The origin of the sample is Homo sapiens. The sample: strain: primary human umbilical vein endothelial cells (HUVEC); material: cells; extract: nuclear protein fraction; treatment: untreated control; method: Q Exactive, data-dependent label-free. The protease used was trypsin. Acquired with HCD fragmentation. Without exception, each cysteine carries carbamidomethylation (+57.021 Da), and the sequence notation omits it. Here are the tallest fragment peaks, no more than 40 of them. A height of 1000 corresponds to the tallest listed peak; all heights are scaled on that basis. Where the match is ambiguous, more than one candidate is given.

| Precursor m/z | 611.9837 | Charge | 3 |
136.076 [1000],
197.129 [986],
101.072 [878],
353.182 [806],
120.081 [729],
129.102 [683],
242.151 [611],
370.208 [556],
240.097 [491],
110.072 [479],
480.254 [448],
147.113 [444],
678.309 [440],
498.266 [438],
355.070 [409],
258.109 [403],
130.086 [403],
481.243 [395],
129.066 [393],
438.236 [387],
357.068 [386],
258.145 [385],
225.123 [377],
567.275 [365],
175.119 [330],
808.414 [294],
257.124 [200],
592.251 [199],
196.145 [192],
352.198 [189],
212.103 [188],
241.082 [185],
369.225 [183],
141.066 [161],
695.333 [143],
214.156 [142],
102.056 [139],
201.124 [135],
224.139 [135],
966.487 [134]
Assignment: QLQQLQEGTLQEYQK, probability 99%
Matched intensity: 69%; From protein: Sin3 histone deacetylase corepressor complex component SDS3 (SUDS3, Q9H7L9); Protein positions: 83-97; Organism: Homo sapiens; Neutral mass: 1832.929 Da; Stretches of unproven order: Q1-L2, L5-E7, G8-T9, Y13-Q14
Annotated peaks:
136.076 [1000] = imm(Y),
197.129 [986] = unassigned,
101.072 [878] = a1+,
353.182 [806] = b3-NH3+,
120.081 [729] = unassigned,
129.102 [683] = y1-H2O+,
242.151 [611] = b2+,
370.208 [556] = b3+,
240.097 [491] = internal QE-H2O,
110.072 [479] = unassigned,
480.254 [448] = b4-H2O+,
147.113 [444] = y1+,
678.309 [440] = y5-NH3+,
498.266 [438] = b4+,
355.070 [409] = unassigned,
258.109 [403] = internal QE,
130.086 [403] = y1-NH3+,
481.243 [395] = b4-NH3+,
129.066 [393] = unassigned,
438.236 [387] = y3+,
357.068 [386] = unassigned,
258.145 [385] = y2-NH3+,
225.123 [377] = b2-NH3+,
567.275 [365] = y4+,
175.119 [330] = unassigned,
808.414 [294] = y6+,
257.124 [200] = internal QQ,
592.251 [199] = unassigned,
196.145 [192] = unassigned,
352.198 [189] = b3-H2O+,
212.103 [188] = unassigned,
241.082 [185] = unassigned,
369.225 [183] = unassigned,
141.066 [161] = unassigned,
695.333 [143] = y5+,
214.156 [142] = a2+,
102.056 [139] = imm(E),
201.124 [135] = unassigned,
224.139 [135] = b2-H2O+,
966.487 [134] = y8+